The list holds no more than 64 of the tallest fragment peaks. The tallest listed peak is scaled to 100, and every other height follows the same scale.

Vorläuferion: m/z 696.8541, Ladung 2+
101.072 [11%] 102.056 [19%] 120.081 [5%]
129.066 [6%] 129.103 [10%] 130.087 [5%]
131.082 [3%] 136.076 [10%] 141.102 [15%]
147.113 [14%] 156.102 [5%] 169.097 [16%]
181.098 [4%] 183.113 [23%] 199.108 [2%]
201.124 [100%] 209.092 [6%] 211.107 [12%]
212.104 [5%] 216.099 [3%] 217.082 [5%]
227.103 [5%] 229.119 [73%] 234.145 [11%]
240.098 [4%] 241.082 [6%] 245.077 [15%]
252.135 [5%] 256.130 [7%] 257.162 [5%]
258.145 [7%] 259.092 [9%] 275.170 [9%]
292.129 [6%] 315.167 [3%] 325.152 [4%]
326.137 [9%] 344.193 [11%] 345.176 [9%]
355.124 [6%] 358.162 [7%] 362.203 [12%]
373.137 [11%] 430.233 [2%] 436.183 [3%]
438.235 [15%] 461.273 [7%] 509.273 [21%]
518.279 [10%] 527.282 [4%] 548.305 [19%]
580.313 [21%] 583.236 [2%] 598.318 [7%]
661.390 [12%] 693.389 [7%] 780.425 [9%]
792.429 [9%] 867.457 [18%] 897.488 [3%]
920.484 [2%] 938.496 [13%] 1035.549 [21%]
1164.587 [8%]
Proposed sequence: VEEPASSLAAYQK
ID confidence: 99%
Competing matches: none
Modifications: none
Mass error: +0.3 ppm
Share of listed intensity explained: 69%
Bonds covered: 11 of 12
Protein match: Ankyrin 3 (ANK3, A0ABI7YPN3)
Location: 4406-4418
Order not fixed by the main ion series: V1-E2
Ion assignments:
m/z 201.124: a2
m/z 229.119: b2
m/z 1035.549: y10
m/z 580.313: y5
m/z 509.273: y4
m/z 102.056: immonium E
m/z 867.457: y8
m/z 169.097: PA internal
m/z 438.235: y3
m/z 141.102: PA-CO internal
m/z 147.113: y1
m/z 938.496: y9
m/z 211.107: b2-H2O
m/z 101.072: immonium Q
m/z 136.076: immonium Y
m/z 518.279: y10^2+
m/z 129.103: y1-H2O
m/z 275.170: y2
m/z 780.425: y7
m/z 259.092: EE internal
m/z 1164.587: y11
m/z 258.145: y2-NH3
m/z 693.389: y6
m/z 256.130: PAS internal
m/z 358.162: b3
m/z 241.082: EE-H2O internal
m/z 292.129: YQ internal
m/z 209.092: EP-H2O internal
m/z 130.087: y1-NH3
m/z 257.162: y2-H2O
m/z 227.103: EP internal
m/z 527.282: PASSLA internal
m/z 199.108: EP-CO internal
m/z 920.484: y9-H2O

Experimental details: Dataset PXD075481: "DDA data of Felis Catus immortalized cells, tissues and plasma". Organism of origin: Felis catus. The sample: material: brain tissue; health: healthy. Protein cleavage by trypsin. Fragmentation was carried out by HCD, with Q Exactive HF as the instrument.